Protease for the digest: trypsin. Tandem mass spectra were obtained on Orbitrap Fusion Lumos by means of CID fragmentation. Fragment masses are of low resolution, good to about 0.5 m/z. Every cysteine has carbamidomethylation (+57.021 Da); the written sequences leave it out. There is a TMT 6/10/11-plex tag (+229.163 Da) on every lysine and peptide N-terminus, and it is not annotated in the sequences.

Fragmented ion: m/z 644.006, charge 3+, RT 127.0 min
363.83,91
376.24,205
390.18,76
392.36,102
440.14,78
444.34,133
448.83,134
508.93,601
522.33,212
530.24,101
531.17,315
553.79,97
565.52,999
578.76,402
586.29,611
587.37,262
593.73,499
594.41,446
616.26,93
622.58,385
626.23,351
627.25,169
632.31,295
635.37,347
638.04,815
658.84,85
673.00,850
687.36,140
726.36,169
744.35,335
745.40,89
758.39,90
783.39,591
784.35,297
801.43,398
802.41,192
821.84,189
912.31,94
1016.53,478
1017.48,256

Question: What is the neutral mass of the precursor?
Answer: Multiplying (m/z − 1.00728) by 3 gives a neutral mass of 1928.996 Da.

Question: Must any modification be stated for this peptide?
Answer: Nope.

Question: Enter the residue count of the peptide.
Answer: The peptide is 16 residues long.

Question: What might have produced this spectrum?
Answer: {"TAQLDEELGGTPVQSR": "99%"}

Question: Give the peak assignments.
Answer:
y(3) 390.18
y(8)-H2O^2+ 392.36
b(6)^2+ 444.34
y(9)-H2O^2+ 448.83
y(10)^2+ 522.33
b(3) 530.24
b(8)^2+ 565.52
y(5) 586.29
y(5) isotope 587.37
b(9)^2+ 593.73
b(10)^2+ 622.58
precursor-H2O^3+ 638.04
b(11)^2+ 673.00
y(6) 687.36
y(7)-H2O 726.36
y(7) 744.35
y(7) isotope 745.40
b(5) 758.39
y(8) 801.43
y(8) isotope 802.41
b(7) 1016.53
b(7) isotope 1017.48